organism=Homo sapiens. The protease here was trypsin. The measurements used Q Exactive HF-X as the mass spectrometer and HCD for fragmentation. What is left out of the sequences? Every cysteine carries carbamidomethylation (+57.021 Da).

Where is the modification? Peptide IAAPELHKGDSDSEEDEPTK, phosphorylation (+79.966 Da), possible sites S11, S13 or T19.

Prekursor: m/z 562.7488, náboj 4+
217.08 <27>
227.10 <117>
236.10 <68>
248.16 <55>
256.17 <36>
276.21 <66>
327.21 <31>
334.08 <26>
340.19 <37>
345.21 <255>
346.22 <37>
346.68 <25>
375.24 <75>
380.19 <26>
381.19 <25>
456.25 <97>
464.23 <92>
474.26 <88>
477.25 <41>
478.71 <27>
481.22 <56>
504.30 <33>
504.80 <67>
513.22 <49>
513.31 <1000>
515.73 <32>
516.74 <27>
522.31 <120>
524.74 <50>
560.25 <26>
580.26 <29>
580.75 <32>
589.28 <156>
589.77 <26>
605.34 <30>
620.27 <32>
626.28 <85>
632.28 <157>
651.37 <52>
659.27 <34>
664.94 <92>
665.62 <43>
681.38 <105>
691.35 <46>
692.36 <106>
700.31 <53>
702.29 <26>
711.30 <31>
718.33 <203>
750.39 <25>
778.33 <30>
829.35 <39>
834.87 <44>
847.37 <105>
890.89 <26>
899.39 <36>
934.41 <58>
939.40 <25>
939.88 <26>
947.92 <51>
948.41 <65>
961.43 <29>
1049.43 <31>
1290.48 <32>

There is a fit between y8 at 934.41 and y9 at 1049.43 and S11, and none between y8 at 934.41 and y9 at 1049.43 and S13. The modification must be on S11, not on T19, to fit y3 at 345.21, y5 at 589.28 and y6 at 718.33. The modification is placed on S11, which gives IAAPELHKGDS(+79.97)DSEEDEPTK.

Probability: 0.95
Peak identities: {"248.16": "y2", "256.17": "b3", "327.21": "y3-18", "340.19": "int(PEL)", "345.21": "y3", "380.19": "int(ELH)", "456.25": "y4-18", "474.26": "y4", "477.25": "int(PELH)", "589.28": "y5", "605.34": "int(PELHK)", "664.94": "y17^3+", "700.31": "y6-18", "718.33": "y6", "778.33": "y14-98^2+", "829.35": "y7-18", "834.87": "y15-98^2+", "847.37": "y7", "899.39": "y16-98^2+", "934.41": "y8", "939.88": "y16-17^2+", "947.92": "y17-98^2+", "1049.43": "y9"}